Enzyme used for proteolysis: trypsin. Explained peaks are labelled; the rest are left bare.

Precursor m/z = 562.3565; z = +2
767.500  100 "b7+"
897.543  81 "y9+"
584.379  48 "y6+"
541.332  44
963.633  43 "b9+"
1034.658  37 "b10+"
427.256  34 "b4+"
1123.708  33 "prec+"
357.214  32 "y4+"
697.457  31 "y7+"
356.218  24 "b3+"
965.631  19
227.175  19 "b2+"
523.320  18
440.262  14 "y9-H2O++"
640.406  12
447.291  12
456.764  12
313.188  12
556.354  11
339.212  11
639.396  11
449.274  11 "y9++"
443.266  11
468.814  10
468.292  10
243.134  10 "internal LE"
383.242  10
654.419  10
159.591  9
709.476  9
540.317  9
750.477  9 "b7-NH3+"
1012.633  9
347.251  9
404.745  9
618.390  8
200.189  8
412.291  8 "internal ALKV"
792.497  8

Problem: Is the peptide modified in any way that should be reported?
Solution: None.

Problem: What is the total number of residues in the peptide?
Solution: 11 residues in total.

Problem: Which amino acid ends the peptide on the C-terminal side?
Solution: Alanine (A)

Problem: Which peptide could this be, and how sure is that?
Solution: ILEALKVPVAA
Chance of being right: 0.99

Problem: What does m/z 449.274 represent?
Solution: Peak m/z 449.274 -> y9++: the last 9 residues (EALKVPVAA), charge 2+.